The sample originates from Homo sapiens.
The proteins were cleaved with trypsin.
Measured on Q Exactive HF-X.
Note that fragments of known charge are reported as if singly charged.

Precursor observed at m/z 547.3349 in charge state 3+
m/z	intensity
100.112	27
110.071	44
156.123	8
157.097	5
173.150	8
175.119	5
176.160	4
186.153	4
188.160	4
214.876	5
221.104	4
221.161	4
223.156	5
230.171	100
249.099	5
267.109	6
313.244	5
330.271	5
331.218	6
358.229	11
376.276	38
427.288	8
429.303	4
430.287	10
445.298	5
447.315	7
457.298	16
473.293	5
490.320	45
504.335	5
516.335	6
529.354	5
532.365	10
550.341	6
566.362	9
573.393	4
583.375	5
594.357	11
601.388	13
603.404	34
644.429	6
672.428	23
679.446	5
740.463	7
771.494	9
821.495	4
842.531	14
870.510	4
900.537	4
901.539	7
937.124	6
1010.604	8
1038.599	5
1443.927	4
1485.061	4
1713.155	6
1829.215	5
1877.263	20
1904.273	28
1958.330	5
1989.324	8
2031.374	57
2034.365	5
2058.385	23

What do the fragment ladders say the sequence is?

The uncharged mass of the precursor at m/z 547.3349 (3+) is 1638.983 Da.

y ladder as read from the C-terminus, with water plus a proton (19.018) as the base:
y1 376.276: +357.258 = K(+229.16)
y2 490.320: +114.044 = N
y3 603.404: +113.084 = L/I
y4 740.463: +137.059 = H
MH+ - last y ion: 899.53 = a gap that this step does not resolve

b fragments, read from the N-terminus, starting with one proton (1.007):
b ion 157.097: +156.090 = a mass that would fit R, or G + V
b ion 601.388: +444.291 = a mass that would fit K(+229.16) + S
b ion 672.428: +71.040 = A
b ion 771.494: +99.066 = V
b ion 900.537: +129.043 = E

Reading, N- to C-terminus: <156.090><444.291>AVEHLNK[TMT6plex] (unresolved stretches are given as masses). L = Leu or Ile.

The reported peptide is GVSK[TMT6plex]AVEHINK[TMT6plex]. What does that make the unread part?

GV accounts for the 156.090 gap (calc. 156.090).
SK[TMT6plex] accounts for the 444.291 gap (calc. 444.290).
The peptide's calculated mass is 1638.982 Da.

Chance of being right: 0.99
Peak annotations: 110.071 (imm(H)), 157.097 (b2), 230.171 (tag ion), 376.276 (y1), 473.293 (y2-NH3), 490.320 (y2), 516.335 (internal SK[TMT6plex]A), 573.393 (a4), 583.375 (b4-H2O), 601.388 (b4), 603.404 (y3), 644.429 (a5), 672.428 (b5), 740.463 (y4), 771.494 (b6), 900.537 (b7)